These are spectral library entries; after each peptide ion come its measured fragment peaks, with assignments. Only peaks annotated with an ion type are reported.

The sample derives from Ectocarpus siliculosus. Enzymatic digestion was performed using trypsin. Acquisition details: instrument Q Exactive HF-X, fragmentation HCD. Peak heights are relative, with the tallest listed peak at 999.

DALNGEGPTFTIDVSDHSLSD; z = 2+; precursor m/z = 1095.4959
[159.0766,212] (a2)
[172.0716,155] (int NG)
[187.0713,495] (b2)
[228.1338,278] (int LN)
[300.1556,401] (b3)
[301.1140,172] (int NGE)
[358.1366,149] (int NGEG)
[397.1731,128] (b4-NH3)
[414.2002,165] (b4)
[454.1915,153] (b5-NH3)
[471.2205,263] (b5)
[540.2422,166] (y5-H2O)
[558.2484,299] (y5)
[583.2382,230] (b6-NH3)
[640.2527,174] (b7-NH3)
[673.2783,173] (y6)
[754.3339,150] (b8)
[760.3082,603] (y7)
[859.3807,333] (y8)
[956.4039,130] (y9-H2O)
[974.4070,710] (y9)
[1086.4795,134] (p-H2O 2+)
[1087.4866,426] (y10)
[1170.5259,146] (y11-H2O)
[1188.5393,684] (y11)
[1335.6113,318] (y12)
[1515.6768,134] (y14-H2O)
[1533.7155,546] (y14)
[1572.7003,145] (y15-H2O)
[1590.7280,999] (y15)
[1776.8009,297] (y17)
Certainty: 99%

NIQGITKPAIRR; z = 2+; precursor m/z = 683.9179
[101.0715,97] (imm(Q))
[112.0876,78] (imm(R-NH3))
[175.1195,755] (y1)
[200.1396,428] (a2)
[228.1365,154] (b2)
[413.2129,197] (b4)
[506.3261,89] (y9 2+)
[561.8422,112] (y10-NH3 2+)
[570.3538,266] (y10 2+)
[612.3946,203] (y5)
[674.9189,180] (p-H2O 2+)
[675.4077,999] (p-NH3 2+)
[841.5339,136] (y7)
[1011.6374,93] (y9)
[1192.7351,159] (b11)
Certainty: 99%

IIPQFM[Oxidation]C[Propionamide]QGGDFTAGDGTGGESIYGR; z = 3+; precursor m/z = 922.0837
[199.1803,407] (a2)
[226.1184,308] (int PQ)
[227.1750,187] (b2)
[230.0768,82] (int GGD)
[232.1401,275] (y2)
[373.1872,166] (int PQF)
[395.2036,457] (y3)
[508.2881,113] (y4)
[520.2216,331] (int PQFM[Oxidation])
[595.3185,377] (y5)
[694.2662,124] (int PQFM[Oxidation]C[Propionamide])
[724.3643,118] (y6)
[746.3954,105] (b6)
[781.3840,383] (y7)
[822.3244,234] (int PQFM[Oxidation]C[Propionamide]Q)
[838.4041,999] (y8)
[920.4363,76] (b7)
[939.4513,271] (y9)
[978.4628,95] (y10-H2O)
[996.4734,725] (y10)
[1048.4958,106] (b8)
[1111.5001,299] (y11)
[1150.5137,218] (y12-H2O)
[1168.5221,952] (y12)
[1221.5562,154] (y13-H2O)
[1239.5590,492] (y13)
[1277.5712,137] (b11)
[1340.6085,217] (y14)
Certainty: 90%